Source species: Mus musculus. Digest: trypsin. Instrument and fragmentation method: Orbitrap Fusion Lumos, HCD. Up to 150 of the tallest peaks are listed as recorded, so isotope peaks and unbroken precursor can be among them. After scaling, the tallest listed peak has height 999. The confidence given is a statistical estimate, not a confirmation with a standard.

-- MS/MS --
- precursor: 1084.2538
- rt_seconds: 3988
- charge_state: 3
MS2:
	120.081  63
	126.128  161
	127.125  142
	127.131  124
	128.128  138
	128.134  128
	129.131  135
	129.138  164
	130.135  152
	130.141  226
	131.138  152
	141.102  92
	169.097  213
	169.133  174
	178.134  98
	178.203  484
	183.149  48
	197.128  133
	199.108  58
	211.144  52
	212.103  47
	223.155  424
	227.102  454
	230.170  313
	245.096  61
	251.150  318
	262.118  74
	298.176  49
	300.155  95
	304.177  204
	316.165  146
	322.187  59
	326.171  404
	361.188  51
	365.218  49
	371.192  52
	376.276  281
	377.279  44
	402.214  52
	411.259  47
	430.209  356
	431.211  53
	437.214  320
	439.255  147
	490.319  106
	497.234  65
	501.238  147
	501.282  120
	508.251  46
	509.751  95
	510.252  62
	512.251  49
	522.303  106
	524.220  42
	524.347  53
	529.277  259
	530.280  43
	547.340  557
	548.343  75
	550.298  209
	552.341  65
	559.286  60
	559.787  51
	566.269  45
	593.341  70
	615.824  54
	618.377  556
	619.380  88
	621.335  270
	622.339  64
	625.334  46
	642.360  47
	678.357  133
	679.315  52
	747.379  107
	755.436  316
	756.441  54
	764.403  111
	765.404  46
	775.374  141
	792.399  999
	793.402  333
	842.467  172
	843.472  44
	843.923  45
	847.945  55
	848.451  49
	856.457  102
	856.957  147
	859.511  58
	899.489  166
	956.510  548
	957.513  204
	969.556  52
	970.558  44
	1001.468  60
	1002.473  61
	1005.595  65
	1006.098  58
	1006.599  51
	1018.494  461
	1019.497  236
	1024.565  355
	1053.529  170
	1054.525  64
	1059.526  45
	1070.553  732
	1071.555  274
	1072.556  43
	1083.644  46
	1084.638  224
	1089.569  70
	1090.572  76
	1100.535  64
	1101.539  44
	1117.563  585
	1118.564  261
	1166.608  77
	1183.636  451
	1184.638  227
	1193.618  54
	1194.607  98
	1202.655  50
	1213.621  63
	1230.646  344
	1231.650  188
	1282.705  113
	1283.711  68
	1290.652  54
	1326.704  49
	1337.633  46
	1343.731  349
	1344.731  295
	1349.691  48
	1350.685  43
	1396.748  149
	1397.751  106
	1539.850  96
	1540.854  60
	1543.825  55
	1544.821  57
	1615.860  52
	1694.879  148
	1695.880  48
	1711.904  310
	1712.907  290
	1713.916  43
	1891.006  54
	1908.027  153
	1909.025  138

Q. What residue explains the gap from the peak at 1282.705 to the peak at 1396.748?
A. The residue mass of asparagine (N) is 114.043, which matches the gap of 114.043.

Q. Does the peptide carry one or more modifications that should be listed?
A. Yes, the peptide is modified: a TMT 6/10/11-plex tag on K30.

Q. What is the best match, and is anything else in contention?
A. HIADLAGNPEVILPVPAFNVINGGSHAGNK[+229.1629]
Confidence: 0.99

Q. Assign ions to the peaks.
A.
immonium F	120.081
reporter	126.128
reporter	127.125
reporter	127.131
reporter	128.128
reporter	128.134
reporter	129.131
reporter	129.138
reporter	130.135
reporter	130.141
reporter	131.138
int PA-CO	141.102
int PA	169.097
int PV-CO	169.133
int LP-CO	183.149
int PV	197.128
int PE-CO	199.108
int LP	211.144
int NP	212.103
a2	223.155
int PE	227.102
intact tag	230.170
b2	251.150
int FN	262.118
int IAD	300.155
b3-H2O	304.177
int PAF	316.165
b3	322.187
int PEV	326.171
int FNV	361.188
int PVPA	365.218
int ADLA	371.192
y1	376.276
y1+i	377.279
int PAFN	430.209
int PAFN+i	431.211
b4	437.214
int PEVI	439.255
y2	490.319
b10-NH3²⁺	501.238
b10²⁺	509.751
b10²⁺+i	510.252
a5	522.303
int PAFNV	529.277
int PAFNV+i	530.280
y3	547.340
y3+i	548.343
b5	550.298
int PEVIL	552.341
b11²⁺	559.286
b11²⁺+i	559.787
a6	593.341
b12²⁺	615.824
y4	618.377
y4+i	619.380
b6	621.335
b6+i	622.339
int PAFNVI	642.360
b7	678.357
y5	755.436
y5+i	756.441
a8	764.403
a8+i	765.404
b8-NH3	775.374
b8	792.399
b8+i	793.402
y6	842.467
y6+i	843.472
y15-NH3²⁺	847.945
y15-NH3²⁺+i	848.451
y15²⁺	856.457
y15²⁺+i	856.957
y7	899.489
y8	956.510
y8+i	957.513
b10-NH3	1001.468
b10-NH3+i	1002.473
b10	1018.494
b10+i	1019.497
y9-NH3	1053.529
y9-NH3+i	1054.525
y9	1070.553
y9+i	1071.555
y9+2i	1072.556
a11	1089.569
a11+i	1090.572
b11-NH3	1100.535
b11-NH3+i	1101.539
b11	1117.563
b11+i	1118.564
y10-NH3	1166.608
y10	1183.636
y10+i	1184.638
a12	1202.655
b12-NH3	1213.621
b12	1230.646
b12+i	1231.650
y11	1282.705
y11+i	1283.711
b13-NH3	1326.704
b13	1343.731
b13+i	1344.731
y12	1396.748
y12+i	1397.751
b15	1539.850
b15+i	1540.854
y13	1543.825
y13+i	1544.821
y15-NH3	1694.879
y15-NH3+i	1695.880
y15	1711.904
y15+i	1712.907
y15+2i	1713.916
y17-NH3	1891.006
y17	1908.027
y17+i	1909.025

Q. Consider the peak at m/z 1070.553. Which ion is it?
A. m/z 1070.553 is assigned as y9, that is, the last 9 residues (NGGSHAGNK), charge 1+.

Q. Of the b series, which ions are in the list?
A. b2, b3, b4, b5, b6, b7, b8, b10, b11, b12, b13 and b15.